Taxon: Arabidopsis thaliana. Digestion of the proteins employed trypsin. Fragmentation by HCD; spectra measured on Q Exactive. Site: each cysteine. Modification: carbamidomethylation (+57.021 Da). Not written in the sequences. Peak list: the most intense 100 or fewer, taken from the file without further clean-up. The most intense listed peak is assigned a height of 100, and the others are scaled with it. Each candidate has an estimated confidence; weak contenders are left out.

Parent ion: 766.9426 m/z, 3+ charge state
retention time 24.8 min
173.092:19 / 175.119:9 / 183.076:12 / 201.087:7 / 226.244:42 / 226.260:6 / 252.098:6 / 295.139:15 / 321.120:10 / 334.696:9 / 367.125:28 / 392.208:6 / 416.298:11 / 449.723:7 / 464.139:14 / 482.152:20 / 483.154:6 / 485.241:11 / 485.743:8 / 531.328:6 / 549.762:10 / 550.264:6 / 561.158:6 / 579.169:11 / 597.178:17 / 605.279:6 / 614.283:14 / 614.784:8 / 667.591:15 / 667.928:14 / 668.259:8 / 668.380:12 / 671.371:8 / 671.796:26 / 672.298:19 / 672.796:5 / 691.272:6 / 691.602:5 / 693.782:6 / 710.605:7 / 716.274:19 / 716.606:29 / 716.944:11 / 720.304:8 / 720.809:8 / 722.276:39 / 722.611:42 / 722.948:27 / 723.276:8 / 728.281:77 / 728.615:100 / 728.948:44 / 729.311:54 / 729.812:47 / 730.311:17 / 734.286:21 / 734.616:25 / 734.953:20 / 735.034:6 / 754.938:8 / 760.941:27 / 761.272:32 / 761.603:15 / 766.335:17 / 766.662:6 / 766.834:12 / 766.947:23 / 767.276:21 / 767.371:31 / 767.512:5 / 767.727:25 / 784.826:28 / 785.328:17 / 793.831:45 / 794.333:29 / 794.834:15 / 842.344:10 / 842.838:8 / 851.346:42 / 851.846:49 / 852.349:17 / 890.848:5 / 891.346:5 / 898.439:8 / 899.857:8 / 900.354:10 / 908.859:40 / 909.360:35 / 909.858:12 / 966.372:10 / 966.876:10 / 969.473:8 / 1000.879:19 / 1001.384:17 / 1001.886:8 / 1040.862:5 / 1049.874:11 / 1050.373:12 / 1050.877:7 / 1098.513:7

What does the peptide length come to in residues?
19 residues.

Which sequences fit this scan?
EAS[Phospho]DDDEDDEEADDHDKLR
Certainty: 99%

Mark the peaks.
y1 175.119
y3 416.298
y4 531.328
y5 668.380
y5^2+ 334.696
y6^2+ 392.208
y7 898.439
y7^2+ 449.723
y8 969.473
y8^2+ 485.241
y9 1098.513
y9^2+ 549.762
y10^2+ 614.283
y11^2+ 671.796
y12^2+ 729.311
y13^2+ 793.831
y14^2+ 851.346
y15^2+ 908.859
y16^2+ 966.372
y17^2+ 1049.874
b2 201.087
y10-18^2+ 605.279
y12-18^2+ 720.304
y13-18^2+ 784.826
y14-18^2+ 842.344
y15-18^2+ 899.857
y17-98^2+ 1000.879
y17-18^2+ 1040.862
b2-18 183.076
a2 173.092
p-98^3+ 734.286
p-18^3+ 760.941
p^3+ 766.947
y8^2+ M+1 485.743
y9^2+ M+1 550.264
y10^2+ M+1 614.784
y11^2+ M+1 672.298
y11^2+ M+2 672.796
y12-18^2+ M+1 720.809
y12^2+ M+1 729.812
y12^2+ M+2 730.311
p-98^3+ M+1 734.616
p-98^3+ M+2 734.953
p-18^3+ M+1 761.272
p-18^3+ M+2 761.603
p^3+ M+1 767.276
y13-18^2+ M+1 785.328
y13^2+ M+1 794.333
y13^2+ M+2 794.834
y14-18^2+ M+1 842.838
y14^2+ M+1 851.846
y14^2+ M+2 852.349
y15-18^2+ M+1 900.354
y15^2+ M+1 909.360
y15^2+ M+2 909.858
y16^2+ M+1 966.876
y17-98^2+ M+1 1001.384
y17-98^2+ M+2 1001.886
y17^2+ M+1 1050.373
y17^2+ M+2 1050.877